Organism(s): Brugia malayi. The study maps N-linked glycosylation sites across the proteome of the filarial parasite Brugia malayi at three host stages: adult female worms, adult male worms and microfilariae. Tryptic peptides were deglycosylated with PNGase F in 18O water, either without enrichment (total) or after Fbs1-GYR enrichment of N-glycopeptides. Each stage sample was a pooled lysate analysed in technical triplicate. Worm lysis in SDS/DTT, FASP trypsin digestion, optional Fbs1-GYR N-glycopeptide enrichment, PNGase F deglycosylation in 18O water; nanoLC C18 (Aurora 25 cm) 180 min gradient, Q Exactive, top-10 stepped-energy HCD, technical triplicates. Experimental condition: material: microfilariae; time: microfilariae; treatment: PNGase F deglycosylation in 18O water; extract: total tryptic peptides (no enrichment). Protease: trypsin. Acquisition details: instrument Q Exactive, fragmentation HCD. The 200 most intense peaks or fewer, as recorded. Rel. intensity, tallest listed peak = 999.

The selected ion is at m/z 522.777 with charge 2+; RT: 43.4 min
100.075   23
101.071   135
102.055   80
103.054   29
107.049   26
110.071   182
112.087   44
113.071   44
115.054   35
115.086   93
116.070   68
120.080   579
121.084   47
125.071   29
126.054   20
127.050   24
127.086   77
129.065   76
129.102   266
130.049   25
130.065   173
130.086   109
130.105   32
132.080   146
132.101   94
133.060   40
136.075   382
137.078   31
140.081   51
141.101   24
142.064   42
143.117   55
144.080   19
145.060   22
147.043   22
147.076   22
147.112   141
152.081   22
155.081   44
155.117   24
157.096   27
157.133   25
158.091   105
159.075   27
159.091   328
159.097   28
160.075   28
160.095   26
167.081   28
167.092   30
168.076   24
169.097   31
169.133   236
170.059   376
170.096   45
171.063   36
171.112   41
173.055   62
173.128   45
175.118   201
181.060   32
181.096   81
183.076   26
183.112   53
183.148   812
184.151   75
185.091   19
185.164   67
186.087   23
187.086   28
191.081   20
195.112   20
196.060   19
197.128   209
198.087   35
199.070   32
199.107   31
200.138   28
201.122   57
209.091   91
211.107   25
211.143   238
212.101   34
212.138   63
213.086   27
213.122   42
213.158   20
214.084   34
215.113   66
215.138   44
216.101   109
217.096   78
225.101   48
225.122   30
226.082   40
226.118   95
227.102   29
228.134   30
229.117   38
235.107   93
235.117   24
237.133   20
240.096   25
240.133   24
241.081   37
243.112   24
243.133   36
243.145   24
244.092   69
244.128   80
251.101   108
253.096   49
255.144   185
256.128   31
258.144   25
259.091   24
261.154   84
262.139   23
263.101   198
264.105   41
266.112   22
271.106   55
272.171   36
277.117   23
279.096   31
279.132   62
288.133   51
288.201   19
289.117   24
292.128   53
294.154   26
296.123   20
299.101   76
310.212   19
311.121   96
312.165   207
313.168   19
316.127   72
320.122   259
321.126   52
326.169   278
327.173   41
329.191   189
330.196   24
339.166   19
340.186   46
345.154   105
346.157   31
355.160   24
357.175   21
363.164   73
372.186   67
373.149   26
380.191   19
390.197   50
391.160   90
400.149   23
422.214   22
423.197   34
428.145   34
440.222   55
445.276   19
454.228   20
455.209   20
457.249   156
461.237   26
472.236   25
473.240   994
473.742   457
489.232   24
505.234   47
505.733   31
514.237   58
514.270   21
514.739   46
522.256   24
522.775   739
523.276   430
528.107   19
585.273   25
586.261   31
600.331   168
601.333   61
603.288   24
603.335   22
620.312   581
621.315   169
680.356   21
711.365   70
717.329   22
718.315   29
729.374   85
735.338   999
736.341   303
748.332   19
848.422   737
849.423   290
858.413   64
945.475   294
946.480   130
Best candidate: VPLDYQGPR, secure
Modifications: none
Share of listed intensity explained: 46%
Bond coverage: 8 of 8
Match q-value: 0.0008
Protein: Protein disulfide-isomerase A6 homolog (bma-pdi-6, A0A0H5S7C9)
Residues: 106-114
Order taken from the database: none
Annotation:
175.118 y1
272.171 y2
329.191 y3
457.249 y4
620.312 y5
735.338 y6
848.422 y7
945.475 y8
473.240 y8²⁺
197.128 b2
310.212 b3
158.091 y1-NH3
255.144 y2-NH3
312.165 y3-NH3
440.222 y4-NH3
603.288 y5-NH3
717.329 y6-H2O
718.315 y6-NH3
169.133 a2
522.775 prec²⁺
326.169 int(PLD)
489.232 int(PLDY)
101.071 imm. Q
112.087 imm. R-NH3
136.075 imm. Y
137.078 imm. Y iso1
159.097 y1-NH3 iso1
313.168 y3-NH3 iso1
327.173 int(PLD) iso1
330.196 y3 iso1
473.742 y8²⁺ iso1
523.276 prec²⁺ iso1
621.315 y5 iso1
736.341 y6 iso1
849.423 y7 iso1
946.480 y8 iso1